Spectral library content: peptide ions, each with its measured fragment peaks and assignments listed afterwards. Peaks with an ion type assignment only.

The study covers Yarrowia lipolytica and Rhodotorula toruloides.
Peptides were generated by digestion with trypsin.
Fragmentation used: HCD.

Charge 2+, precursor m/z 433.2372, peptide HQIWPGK
  110.070|83 (imm(H))
  129.101|29 (y1-H2O)
  130.085|21 (y1-NH3)
  147.112|36 (y1)
  159.091|14 (imm(W))
  186.123|5 (y2-H2O)
  204.134|30 (y2)
  242.149|8 (internal-QI)
  248.113|4 (b2-H2O)
  249.097|15 (b2-NH3)
  266.124|46 (b2)
  283.146|5 (b4++)
  283.176|7 (y3-H2O)
  301.186|100 (y3)
  361.197|21 (b3-H2O)
  379.209|44 (b3)
  428.229|5 (internal-QIW)
  487.266|16 (y4)
  537.293|15 (a4)
  565.288|42 (b4)
  600.351|19 (y5)
  711.383|14 (y6-NH3)
  719.364|11 (b6)
  728.410|22 (y6)
Reliability: 0.99